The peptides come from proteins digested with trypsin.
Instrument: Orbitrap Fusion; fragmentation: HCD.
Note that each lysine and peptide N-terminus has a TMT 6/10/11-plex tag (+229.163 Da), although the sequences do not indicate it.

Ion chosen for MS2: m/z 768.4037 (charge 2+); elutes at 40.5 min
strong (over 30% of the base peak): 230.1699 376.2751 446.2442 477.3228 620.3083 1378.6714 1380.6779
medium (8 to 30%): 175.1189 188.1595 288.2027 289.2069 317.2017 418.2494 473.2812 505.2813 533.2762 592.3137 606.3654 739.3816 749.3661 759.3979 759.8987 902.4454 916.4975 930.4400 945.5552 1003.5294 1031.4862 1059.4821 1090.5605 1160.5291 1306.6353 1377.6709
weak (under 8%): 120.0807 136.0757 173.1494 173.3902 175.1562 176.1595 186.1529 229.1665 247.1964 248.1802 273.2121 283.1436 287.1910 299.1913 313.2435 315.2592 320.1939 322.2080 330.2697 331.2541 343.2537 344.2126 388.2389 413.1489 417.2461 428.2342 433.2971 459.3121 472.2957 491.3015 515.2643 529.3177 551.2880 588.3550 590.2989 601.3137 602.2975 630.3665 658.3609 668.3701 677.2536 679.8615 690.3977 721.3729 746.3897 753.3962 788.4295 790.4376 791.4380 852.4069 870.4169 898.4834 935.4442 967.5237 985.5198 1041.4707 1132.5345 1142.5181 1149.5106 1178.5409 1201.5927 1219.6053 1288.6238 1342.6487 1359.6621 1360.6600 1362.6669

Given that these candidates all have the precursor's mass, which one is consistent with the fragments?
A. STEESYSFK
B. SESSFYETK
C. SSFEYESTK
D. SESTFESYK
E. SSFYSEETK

Best fit: B

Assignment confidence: confident
Fragment ions: 230.1699 -> whole tag; 376.2751 -> y1; 477.3228 -> y2; 446.2442 -> b2; 620.3083 -> b4; 1059.4821 -> b7; 930.4400 -> b6; 606.3654 -> y3; 317.2017 -> b1; 533.2762 -> b3; 418.2494 -> a2; 1090.5605 -> y7; 592.3137 -> a4; 289.2069 -> a1; 902.4454 -> a6; 916.4975 -> y5; 1003.5294 -> y6; 759.8987 -> precursor-H2O(2+) isotope; 749.3661 -> b5-H2O; 505.2813 -> a3; 759.3979 -> precursor-H2O(2+); 1031.4862 -> a7; 1160.5291 -> b8; 602.2975 -> b4-H2O; 1219.6053 -> y8; 588.3550 -> y3-H2O; 136.0757 -> Y immonium; 1142.5181 -> b8-H2O; 120.0807 -> F immonium; 1132.5345 -> a8; 515.2643 -> b3-H2O; 1041.4707 -> b7-H2O; 985.5198 -> y6-H2O; 1201.5927 -> y8-H2O; 428.2342 -> b2-H2O; 459.3121 -> y2-H2O; 898.4834 -> y5-H2O